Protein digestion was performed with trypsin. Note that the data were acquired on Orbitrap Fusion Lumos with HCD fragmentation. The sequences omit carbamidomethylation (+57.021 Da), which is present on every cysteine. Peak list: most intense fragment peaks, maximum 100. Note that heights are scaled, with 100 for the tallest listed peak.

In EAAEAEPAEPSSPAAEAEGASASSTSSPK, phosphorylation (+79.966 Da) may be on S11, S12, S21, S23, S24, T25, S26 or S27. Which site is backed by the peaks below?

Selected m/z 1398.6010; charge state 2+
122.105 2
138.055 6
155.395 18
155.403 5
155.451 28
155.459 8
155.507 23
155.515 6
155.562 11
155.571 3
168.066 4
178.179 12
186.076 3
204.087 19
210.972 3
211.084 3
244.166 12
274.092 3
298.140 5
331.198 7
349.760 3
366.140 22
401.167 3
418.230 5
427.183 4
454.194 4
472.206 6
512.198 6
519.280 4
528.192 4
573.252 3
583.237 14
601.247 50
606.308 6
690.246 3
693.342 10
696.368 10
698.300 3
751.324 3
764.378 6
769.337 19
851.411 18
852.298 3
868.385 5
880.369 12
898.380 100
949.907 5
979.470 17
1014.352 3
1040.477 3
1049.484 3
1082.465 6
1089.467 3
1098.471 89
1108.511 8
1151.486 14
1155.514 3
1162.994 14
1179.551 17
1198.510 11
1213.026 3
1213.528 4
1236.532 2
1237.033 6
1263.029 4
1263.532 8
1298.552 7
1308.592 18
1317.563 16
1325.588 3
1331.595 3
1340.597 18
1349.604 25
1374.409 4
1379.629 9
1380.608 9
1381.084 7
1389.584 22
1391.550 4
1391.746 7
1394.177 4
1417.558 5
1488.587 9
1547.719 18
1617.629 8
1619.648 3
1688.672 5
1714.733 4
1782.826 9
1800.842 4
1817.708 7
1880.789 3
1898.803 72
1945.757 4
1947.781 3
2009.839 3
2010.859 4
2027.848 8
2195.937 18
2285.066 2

The position is S12, as in EAAEAEPAEPSS[Phospho]PAAEAEGASASSTSSPK. Evidence: b11 at 1082.465 and y18 at 1714.733. Fits S12. Does not fit S11. Placement on S12 fits y9 at 851.411, y14 at 1308.592 and y17 at 1547.719; placement on S21 does not. With the modification on S12 there is a fit to y9 at 851.411, y14 at 1308.592 and y17 at 1547.719; with it on S23 there is not.

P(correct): 98%
Annotation:
y2	244.17
y3	331.20
y4	418.23
y5	519.28
y6	606.31
y7	693.34
y8	764.38
y9	851.41
y11	979.47
y12	1108.51
y13	1179.55
y14	1308.59
y15	1379.63
y17	1547.72
y18	1714.73
y20	1898.80
y20²⁺	949.91
y21	2027.85
y23	2195.94
y23²⁺	1098.47
y24²⁺	1162.99
y25²⁺	1198.51
y26²⁺	1263.03
y27²⁺	1298.55
b4	401.17
b5	472.21
b6	601.25
b7	698.30
b8	769.34
b9	898.38
b11	1082.47
b14	1417.56
b15	1488.59
b16	1617.63
b17	1688.67
b18	1817.71
b20	1945.76
y20-H2O	1880.79
y21-H2O	2009.84
y23-H3PO4²⁺	1049.48
y23-H2O²⁺	1089.47
b5-H2O	454.19
b6-H2O	583.24
b8-H2O	751.32
b9-H2O	880.37
b12-H3PO4	1151.49
a6	573.25
prec-H3PO4²⁺	1349.60
prec-H2O²⁺	1389.58
int AEP	298.14
int EAEP	427.18
y26²⁺ 13C	1263.53
y21-H2O 13C	2010.86